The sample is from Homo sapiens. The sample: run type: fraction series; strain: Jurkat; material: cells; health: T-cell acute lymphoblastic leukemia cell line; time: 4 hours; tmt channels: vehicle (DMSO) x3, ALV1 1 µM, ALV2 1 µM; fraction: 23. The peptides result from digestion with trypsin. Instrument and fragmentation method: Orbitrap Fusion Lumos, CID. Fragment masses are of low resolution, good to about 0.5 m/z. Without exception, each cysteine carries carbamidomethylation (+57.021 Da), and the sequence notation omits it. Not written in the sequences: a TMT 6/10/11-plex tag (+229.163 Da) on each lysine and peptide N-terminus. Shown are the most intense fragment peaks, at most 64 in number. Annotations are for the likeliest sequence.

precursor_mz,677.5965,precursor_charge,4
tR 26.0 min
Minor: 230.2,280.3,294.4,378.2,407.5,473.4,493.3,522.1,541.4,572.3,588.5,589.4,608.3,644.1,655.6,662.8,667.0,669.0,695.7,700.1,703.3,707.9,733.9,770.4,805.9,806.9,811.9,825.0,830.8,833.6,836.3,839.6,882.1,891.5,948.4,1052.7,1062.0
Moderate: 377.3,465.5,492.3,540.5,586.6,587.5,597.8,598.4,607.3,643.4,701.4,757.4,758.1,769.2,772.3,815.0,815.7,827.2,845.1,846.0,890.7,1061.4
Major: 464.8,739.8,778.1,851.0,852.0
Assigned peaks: y3 = 377.3; y4 = 492.3; y5 = 607.3; y7++ = 540.5; y8++ = 597.8; y9++ = 655.6; y11++ = 769.2; y12++ = 833.6; y13++ = 890.7; y14++ = 948.4; y16++ = 1061.4; b1 = 587.5; b1++ = 294.4; b3++ = 407.5; b4++ = 464.8; b5++ = 522.1; b6++ = 586.6; b7++ = 643.4; b8++ = 700.1; b9++ = 757.4; b10++ = 815.0; b11+++ = 662.8; b12+++ = 701.4; b13+++ = 739.8; b14+++ = 778.1; y3 iso1 = 378.2; y4 iso1 = 493.3; y5 iso1 = 608.3
Match: KPEDNENLDDKDDDTTR, probability 99%
Elemental formula: C103[13C]12H186N27[15N]3O44 | Matched intensity: 58% | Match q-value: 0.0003 | Protein match: AT-rich interactive domain-containing protein 4B (ARID4B, Q4LE39) | Protein positions: 493-509 | Precursor neutral mass: 2706.357 Da | Residues whose order the peaks leave open: P2-E3, T15-R17